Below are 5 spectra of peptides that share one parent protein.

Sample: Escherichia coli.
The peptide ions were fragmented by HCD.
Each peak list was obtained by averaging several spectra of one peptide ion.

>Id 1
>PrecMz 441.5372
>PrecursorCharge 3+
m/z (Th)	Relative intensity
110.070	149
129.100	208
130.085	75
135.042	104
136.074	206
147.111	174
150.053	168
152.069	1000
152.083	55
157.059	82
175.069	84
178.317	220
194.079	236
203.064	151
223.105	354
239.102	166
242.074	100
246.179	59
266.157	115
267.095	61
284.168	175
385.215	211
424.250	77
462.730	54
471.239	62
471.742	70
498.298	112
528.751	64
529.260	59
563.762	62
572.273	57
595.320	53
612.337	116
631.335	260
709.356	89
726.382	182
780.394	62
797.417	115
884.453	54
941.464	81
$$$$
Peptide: Y[+15.9949]SDGSANNLTHK - high, 99%
Assignments:
* 110.070 = immonium H
* 129.100 = y1-H2O
* 130.085 = y1-NH3
* 136.074 = immonium Y
* 147.111 = y1
* 152.069 = a1
* 175.069 = internal SD-CO
* 203.064 = internal SD
* 239.102 = a2
* 266.157 = y2-H2O
* 267.095 = b2
* 284.168 = y2
* 385.215 = y3
* 462.730 = y9-NH3++
* 471.239 = y9++
* 471.742 = y9++ isotope
* 498.298 = y4
* 528.751 = y10++
* 529.260 = y10++ isotope
* 612.337 = y5
* 709.356 = y6-NH3
* 726.382 = y6
* 780.394 = y7-NH3
* 797.417 = y7
* 884.453 = y8
* 941.464 = y9

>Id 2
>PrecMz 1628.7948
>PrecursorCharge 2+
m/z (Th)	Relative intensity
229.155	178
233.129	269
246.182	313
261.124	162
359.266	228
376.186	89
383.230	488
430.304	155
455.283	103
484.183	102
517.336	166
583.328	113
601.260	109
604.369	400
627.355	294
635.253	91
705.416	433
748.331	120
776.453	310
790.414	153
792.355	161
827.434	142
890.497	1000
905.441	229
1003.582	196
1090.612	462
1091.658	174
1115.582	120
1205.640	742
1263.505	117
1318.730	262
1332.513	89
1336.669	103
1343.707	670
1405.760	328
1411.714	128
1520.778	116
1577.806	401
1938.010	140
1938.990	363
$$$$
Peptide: TPTRQFSSC[+57.0215]VLIEC[+57.0215]GDSLDSINATSSAIVK - high, 99%
Assignments:
* 229.155 = y2-NH3
* 246.182 = y2
* 359.266 = y3
* 430.304 = y4
* 455.283 = internal VLIE
* 517.336 = y5
* 604.369 = y6
* 705.416 = y7
* 776.453 = y8
* 890.497 = y9
* 1003.582 = y10
* 1090.612 = y11
* 1205.640 = y12
* 1318.730 = y13
* 1405.760 = y14
* 1520.778 = y15
* 1577.806 = y16

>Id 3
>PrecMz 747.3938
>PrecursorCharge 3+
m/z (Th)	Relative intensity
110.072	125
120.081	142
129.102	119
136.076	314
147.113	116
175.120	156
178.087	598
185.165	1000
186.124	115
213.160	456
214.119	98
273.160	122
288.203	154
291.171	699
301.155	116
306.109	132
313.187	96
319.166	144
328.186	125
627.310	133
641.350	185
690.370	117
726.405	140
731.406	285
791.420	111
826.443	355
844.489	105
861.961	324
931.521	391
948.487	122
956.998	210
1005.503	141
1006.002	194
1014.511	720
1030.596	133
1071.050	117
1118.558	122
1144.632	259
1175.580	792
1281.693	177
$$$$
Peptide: VLDW[+3.9949]AAEGLHNVSISQVELR - high, 99%
Assignments:
* 110.072 = immonium H
* 175.120 = y1
* 185.165 = a2
* 186.124 = internal NV-CO
* 213.160 = b2
* 214.119 = internal NV
* 288.203 = y2
* 301.155 = internal NVS
* 306.109 = internal DW[+3.9949]
* 328.186 = b3
* 641.350 = y11++
* 726.405 = y13++
* 731.406 = y6
* 826.443 = y15++
* 844.489 = y7
* 861.961 = y16++
* 931.521 = y8
* 948.487 = y17-NH3++
* 956.998 = y17++
* 1005.503 = y18-H2O++
* 1006.002 = y18-NH3++
* 1014.511 = y18++
* 1030.596 = y9
* 1071.050 = y19++
* 1144.632 = y10
* 1281.693 = y11

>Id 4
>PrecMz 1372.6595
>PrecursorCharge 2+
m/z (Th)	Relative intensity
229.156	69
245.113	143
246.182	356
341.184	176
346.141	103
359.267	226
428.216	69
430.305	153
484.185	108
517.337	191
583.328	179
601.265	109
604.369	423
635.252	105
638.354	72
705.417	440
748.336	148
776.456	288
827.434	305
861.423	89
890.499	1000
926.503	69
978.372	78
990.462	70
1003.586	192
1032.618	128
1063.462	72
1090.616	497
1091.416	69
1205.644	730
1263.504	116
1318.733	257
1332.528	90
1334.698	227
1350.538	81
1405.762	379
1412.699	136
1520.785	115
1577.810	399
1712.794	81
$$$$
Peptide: QFSSCVLIEC[+57.0215]GDSLDSINATSSAIVK - high, 99%
Assignments:
* 229.156 = y2-NH3
* 246.182 = y2
* 346.141 = b3-NH3
* 359.267 = y3
* 430.305 = y4
* 517.337 = y5
* 604.369 = y6
* 635.252 = b6-NH3
* 705.417 = y7
* 748.336 = b7-NH3
* 776.456 = y8
* 861.423 = b8-NH3
* 890.499 = y9
* 1003.586 = y10
* 1090.616 = y11
* 1205.644 = y12
* 1318.733 = y13
* 1405.762 = y14
* 1520.785 = y15
* 1577.810 = y16

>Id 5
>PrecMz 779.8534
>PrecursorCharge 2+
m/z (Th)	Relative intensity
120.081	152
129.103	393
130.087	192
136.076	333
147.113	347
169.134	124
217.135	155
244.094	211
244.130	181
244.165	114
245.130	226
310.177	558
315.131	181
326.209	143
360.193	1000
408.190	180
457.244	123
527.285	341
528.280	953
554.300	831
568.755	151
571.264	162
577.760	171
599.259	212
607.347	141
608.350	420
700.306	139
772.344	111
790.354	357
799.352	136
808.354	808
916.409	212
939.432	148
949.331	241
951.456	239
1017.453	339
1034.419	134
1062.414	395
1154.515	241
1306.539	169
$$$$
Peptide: GGEAFHTGC[+31.9898]IPFYK - high, 99%
Assignments:
* 120.081 = immonium F
* 129.103 = y1-H2O
* 130.087 = y1-NH3
* 136.076 = immonium Y
* 147.113 = y1
* 244.094 = b3
* 310.177 = y2
* 315.131 = b4
* 408.190 = internal PFY
* 457.244 = y3
* 554.300 = y4
* 571.264 = a6
* 599.259 = b6
* 700.306 = b7

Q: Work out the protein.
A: Ribonucleoside-diphosphate reductase 1 subunit alpha (nrdA, P00452).

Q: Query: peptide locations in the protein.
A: VLDWAAEGLHNVSISQVELR (25-44), TPTRQFSSCVLIECGDSLDSINATSSAIVK (217-246), QFSSCVLIECGDSLDSINATSSAIVK (221-246), GGEAFHTGCIPFYK (270-283), YSDGSANNLTHK (531-542).

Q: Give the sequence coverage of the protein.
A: covered=76; length=761 residues; coverage=10%